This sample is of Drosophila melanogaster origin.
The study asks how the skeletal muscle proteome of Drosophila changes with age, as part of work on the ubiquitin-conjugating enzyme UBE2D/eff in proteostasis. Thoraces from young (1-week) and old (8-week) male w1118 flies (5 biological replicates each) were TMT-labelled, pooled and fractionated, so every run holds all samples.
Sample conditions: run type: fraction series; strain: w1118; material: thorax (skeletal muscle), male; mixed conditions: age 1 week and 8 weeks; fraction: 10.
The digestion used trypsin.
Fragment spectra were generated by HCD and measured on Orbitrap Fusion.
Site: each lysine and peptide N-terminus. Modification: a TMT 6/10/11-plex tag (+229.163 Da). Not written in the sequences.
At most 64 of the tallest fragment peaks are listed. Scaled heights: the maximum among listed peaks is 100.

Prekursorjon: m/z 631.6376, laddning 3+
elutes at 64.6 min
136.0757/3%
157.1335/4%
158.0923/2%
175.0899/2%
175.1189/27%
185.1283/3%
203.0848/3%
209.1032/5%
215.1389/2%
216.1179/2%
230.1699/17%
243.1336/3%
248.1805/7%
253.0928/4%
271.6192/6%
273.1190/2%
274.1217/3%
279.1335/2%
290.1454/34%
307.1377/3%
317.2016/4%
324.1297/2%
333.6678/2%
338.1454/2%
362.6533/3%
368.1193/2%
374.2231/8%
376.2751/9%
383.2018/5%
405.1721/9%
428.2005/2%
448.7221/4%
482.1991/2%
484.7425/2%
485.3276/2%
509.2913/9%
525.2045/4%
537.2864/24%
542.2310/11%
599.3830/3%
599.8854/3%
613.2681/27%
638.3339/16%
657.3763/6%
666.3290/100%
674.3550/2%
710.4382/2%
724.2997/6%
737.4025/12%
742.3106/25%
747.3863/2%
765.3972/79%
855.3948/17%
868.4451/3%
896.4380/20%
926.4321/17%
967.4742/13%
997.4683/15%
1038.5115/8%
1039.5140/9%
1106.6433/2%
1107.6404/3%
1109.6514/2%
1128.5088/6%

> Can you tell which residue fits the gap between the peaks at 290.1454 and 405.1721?
Observed 115.0267, residue mass 115.0269, matched to aspartate (D).

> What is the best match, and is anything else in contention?
SGYEVMAALEAHDDR
Confidence in the match: confident
Lower-ranked matches: none

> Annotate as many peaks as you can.
136.0757 is Imm-Y, 157.1335 is internal AL-CO, 158.0923 is y1-NH3, 175.0899 is internal MA-CO, 175.1189 is y1, 185.1283 is internal AL, 203.0848 is internal MA, 209.1032 is internal AH, 215.1389 is internal LE-CO, 230.1699 is tag ion, 243.1336 is internal LE, 253.0928 is internal HD, 271.6192 is y4^2, 273.1190 is y2-NH3, 274.1217 is internal MAA, 290.1454 is y2, 307.1377 is y5^2, 317.2016 is b1, 324.1297 is internal AHD, 338.1454 is internal EAH, 362.6533 is y6-H2O^2, 368.1193 is internal HDD, 374.2231 is b2, 405.1721 is y3, 428.2005 is y7^2, 509.2913 is a3, 525.2045 is y4-NH3, 537.2864 is b3, 542.2310 is y4, 613.2681 is y5, 638.3339 is a4, 666.3290 is b4, 724.2997 is y6-H2O, 737.4025 is a5, 742.3106 is y6, 747.3863 is b5-H2O, 765.3972 is b5, 855.3948 is y7, 868.4451 is a6, 896.4380 is b6, 926.4321 is y8, 967.4742 is b7, 997.4683 is y9, 1038.5115 is b8, 1039.5140 is b8 13C, 1128.5088 is y10

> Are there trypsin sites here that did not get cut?
Zero.

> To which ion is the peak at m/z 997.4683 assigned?
The m/z 997.4683 peak is y9, meaning the last 9 residues (AALEAHDDR), charge 1+.

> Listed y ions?
y1, y2, y3, y4, y5, y6, y7, y8, y9 and y10.